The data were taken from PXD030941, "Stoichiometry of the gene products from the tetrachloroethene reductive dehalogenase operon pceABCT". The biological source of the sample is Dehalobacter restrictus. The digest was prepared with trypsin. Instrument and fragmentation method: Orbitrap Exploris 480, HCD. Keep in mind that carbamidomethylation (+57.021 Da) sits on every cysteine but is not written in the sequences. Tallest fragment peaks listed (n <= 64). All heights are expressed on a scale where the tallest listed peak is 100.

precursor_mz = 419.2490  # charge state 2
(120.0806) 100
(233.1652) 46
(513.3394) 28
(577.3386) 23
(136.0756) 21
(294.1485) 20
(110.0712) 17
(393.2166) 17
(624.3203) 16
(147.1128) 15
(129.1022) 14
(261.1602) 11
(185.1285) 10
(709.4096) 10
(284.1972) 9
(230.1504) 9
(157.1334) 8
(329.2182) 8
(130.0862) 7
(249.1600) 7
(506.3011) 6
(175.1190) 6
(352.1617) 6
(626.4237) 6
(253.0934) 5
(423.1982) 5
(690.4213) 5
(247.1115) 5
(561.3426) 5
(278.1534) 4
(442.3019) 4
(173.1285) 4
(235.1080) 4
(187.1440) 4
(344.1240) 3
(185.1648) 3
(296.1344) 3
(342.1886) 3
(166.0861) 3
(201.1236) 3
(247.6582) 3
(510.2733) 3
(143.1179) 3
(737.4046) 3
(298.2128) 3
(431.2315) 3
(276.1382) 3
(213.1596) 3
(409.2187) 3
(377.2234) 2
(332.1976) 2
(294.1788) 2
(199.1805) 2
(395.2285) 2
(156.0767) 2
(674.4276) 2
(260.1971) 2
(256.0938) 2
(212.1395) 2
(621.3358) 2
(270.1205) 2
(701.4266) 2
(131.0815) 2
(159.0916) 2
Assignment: FLAIVM[+15.9949]K, probability 99%
PTMs: oxidation on M6
Formula: C40H68N8O9S
Calculated mass: 836.4830 Da
Error: +0.5 ppm
Matched intensity: 68%
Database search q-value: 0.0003
Organism: Dehalobacter restrictus
Measured neutral mass: 836.483 Da
Order not fixed by the main ion series: none
Peaks accounted for:
- 147.1128: y1
- 294.1485: y2
- 393.2166: y3
- 506.3011: y4
- 577.3386: y5
- 690.4213: y6
- 261.1602: b2
- 332.1976: b3
- 129.1022: y1-H2O
- 130.0862: y1-NH3
- 230.1504: y2-CH4SO
- 276.1382: y2-H2O
- 329.2182: y3-CH4SO
- 442.3019: y4-CH4SO
- 513.3394: y5-CH4SO
- 626.4237: y6-CH4SO
- 233.1652: a2
- 157.1334: internal LA-CO
- 185.1285: internal LA
- 185.1648: internal IV-CO
- 213.1596: internal IV
- 247.1115: internal VM[+15.9949]
- 284.1972: internal AIV
- 298.2128: internal LAI
- 431.2315: internal AIVM[+15.9949]
- 120.0806: immonium F